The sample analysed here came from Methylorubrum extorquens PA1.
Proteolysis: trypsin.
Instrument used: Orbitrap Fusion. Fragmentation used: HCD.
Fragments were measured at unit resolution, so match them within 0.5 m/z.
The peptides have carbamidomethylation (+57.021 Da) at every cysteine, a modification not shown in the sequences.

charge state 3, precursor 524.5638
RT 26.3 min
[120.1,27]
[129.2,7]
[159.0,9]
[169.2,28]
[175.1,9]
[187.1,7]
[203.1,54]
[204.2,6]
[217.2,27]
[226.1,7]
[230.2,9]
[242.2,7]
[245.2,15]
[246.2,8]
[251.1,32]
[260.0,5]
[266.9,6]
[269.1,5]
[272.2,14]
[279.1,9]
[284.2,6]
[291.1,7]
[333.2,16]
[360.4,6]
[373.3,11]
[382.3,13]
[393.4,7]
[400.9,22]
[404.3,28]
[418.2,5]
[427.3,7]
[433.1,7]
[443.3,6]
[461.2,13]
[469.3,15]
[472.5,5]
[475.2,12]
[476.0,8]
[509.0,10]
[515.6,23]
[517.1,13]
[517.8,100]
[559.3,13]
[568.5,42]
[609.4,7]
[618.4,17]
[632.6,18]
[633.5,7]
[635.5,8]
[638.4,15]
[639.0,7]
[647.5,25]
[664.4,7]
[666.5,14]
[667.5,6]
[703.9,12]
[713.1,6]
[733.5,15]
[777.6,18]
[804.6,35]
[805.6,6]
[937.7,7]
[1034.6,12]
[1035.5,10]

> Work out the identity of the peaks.
175.1: y1 +R | 360.4: y3 +GK | 475.2: y4 +D | 1034.6: y9 | 517.8: y9++ | 568.5: y10++ +T | 647.5: y12++ +SA | 713.1: y13++ +M | 279.1: b2 +FM | 559.3: y10-H2O++ | 638.4: y12-H2O++ | 703.9: y13-H2O++ | 251.1: a2 | 469.3: y8++ or b9++ | 120.1: imm(F)

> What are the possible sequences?
FMSATPCAACDGKR
Probability correct: 0.99